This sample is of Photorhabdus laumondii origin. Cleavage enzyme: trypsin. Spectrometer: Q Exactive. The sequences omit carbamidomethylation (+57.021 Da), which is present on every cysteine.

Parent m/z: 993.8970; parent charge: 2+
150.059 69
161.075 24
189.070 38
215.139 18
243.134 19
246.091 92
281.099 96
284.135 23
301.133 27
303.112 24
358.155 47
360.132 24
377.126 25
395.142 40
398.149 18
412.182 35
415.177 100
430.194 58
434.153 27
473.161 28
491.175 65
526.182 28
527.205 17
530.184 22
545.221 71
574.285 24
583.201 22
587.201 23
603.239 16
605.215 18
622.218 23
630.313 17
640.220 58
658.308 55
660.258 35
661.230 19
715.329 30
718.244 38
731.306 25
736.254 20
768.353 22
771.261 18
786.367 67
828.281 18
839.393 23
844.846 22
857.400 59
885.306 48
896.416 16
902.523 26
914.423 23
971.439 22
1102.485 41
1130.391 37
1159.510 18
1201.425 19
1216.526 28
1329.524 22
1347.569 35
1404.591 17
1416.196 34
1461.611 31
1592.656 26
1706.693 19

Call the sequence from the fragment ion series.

Charge 2+ and m/z 993.8970 put the neutral mass of the precursor at 1985.779 Da.

Start at 19.018 (water plus a proton) and follow the y series from the C-terminus:
y1 150.059: +131.041 = M
y2 281.099: +131.040 = M
y 395.142: +114.043 = maybe N, or G + G
y 526.182: +131.040 = M
y 583.201: +57.019 = G
y 640.220: +57.019 = G
y 771.261: +131.041 = M
y 828.281: +57.020 = G
y 885.306: +57.025 = G
y 1130.391: +245.085 = maybe M + N; order not shown
y 1201.425: +71.034 = A
Subtract the last y ion from the whole peptide (MH+): 785.36 = an unread stretch

Take a proton (1.007) as the start and read the b series from the N-terminus:
b 430.194: +429.187 = an unread stretch
b 545.221: +115.027 = D
b 658.308: +113.087 = L/I
b 715.329: +57.021 = G
b 786.367: +71.038 = A
b 857.400: +71.033 = A
b 914.423: +57.023 = G
b 971.439: +57.016 = G
b 1102.485: +131.046 = M
b 1159.510: +57.025 = G
b 1216.526: +57.016 = G
b 1347.569: +131.043 = M
b 1404.591: +57.022 = G
b 1461.611: +57.020 = G
b 1592.656: +131.045 = M
b 1706.693: +114.037 = maybe N, or G + G
The whole peptide (MH+ - H2O) lies 262.08 above the last b ion, matching maybe D + F, or M + M; order not shown

Combined: [gap 429.187]DLGAAGGMGGMGGM[gap 114.037]MM. These steps give only the mass of each gap. L stands for leucine or isoleucine, which have the same mass.

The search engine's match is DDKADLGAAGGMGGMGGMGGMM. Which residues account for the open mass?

429.187 = DDKA (calculated 429.186)
114.037 = GG (calculated 114.043)
Its calculated mass is 1985.777 Da, and the precursor gives 1985.779.

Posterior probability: 99%
Explained peaks:
* 150.059 = y1
* 281.099 = y2
* 395.142 = y4
* 526.182 = y5
* 583.201 = y6
* 640.220 = y7
* 771.261 = y8
* 828.281 = y9
* 885.306 = y10
* 1130.391 = y13
* 1201.425 = y14
* 430.194 = b4
* 545.221 = b5
* 658.308 = b6
* 715.329 = b7
* 786.367 = b8
* 857.400 = b9
* 914.423 = b10
* 971.439 = b11
* 1102.485 = b12
* 1159.510 = b13
* 1216.526 = b14
* 1347.569 = b15
* 1404.591 = b16
* 1461.611 = b17
* 731.306 = b17^2+
* 1592.656 = b18
* 1706.693 = b20
* 377.126 = y4-H2O
* 412.182 = b4-H2O
* 527.205 = b5-H2O
* 768.353 = b8-H2O
* 839.393 = b9-H2O
* 896.416 = b10-H2O
* 844.846 = b20-H2O^2+
* 630.313 = a6
* 161.075 = int(GM-CO)
* 189.070 = int(GM)
* 246.091 = int(GGM)
* 303.112 = int(GGMG)